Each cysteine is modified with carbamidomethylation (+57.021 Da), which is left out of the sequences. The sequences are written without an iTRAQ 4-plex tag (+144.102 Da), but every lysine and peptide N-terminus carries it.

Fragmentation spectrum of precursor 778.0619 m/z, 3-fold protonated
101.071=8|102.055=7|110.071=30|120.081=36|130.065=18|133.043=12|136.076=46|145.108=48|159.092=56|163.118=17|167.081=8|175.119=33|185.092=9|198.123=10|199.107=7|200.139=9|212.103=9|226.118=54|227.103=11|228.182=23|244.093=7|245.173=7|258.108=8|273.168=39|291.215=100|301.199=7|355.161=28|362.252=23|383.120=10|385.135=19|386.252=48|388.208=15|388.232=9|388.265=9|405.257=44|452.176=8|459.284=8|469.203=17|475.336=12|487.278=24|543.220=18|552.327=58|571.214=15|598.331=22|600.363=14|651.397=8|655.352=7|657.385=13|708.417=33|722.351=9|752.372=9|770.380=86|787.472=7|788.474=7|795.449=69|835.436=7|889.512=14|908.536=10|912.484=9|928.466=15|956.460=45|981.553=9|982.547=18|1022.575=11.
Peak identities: y1 +K = 291.22; y2 +N = 405.26; y3 +F = 552.33; y4 +V = 651.40; y5 +G = 708.42; y6 +S = 795.45; y7 +I = 908.54; y8 +N = 1022.58; b1 +Q = 273.17; b2 +L = 386.25; b4 +PN(+0.98) = 598.33; b5 +G = 655.35; b6 +D = 770.38; b7 +W = 956.46; y2-NH3 = 388.23; b6-H2O = 752.37; a1 = 245.17; a7 = 928.47; internal-PQ-CO = 198.12; internal-PQ = 226.12; internal-EN = 244.09; internal-QE = 258.11; internal-PQE = 355.16; internal-PN(+0.98)GD = 385.14; internal-PQEN = 469.20; internal-PN(+0.98)GDW = 571.21; immonium Q = 101.07; immonium E = 102.06; immonium F = 120.08; immonium W = 159.09; intact tag = 145.11
Top candidate: QLPN(+0.98)GDWPQENISGVFNK 0.98
Modifications: deamidation on N4; Elemental formula: C99[13C]6H158N26[15N]2O32; Precursor mass error: -4.3 ppm; Share of listed intensity explained: 66%; Bonds covered: 14 of 17; Protein match: Lanosterol synthase (Lss, Q8BLN5); Precursor neutral mass: 2331.164 Da

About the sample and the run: The sample was obtained from Mus musculus. Recorded for this sample: material: sperm; itraq mix: Cmtm4 knockout and wild type. The proteins underwent trypsin digestion. MS used: Q Exactive.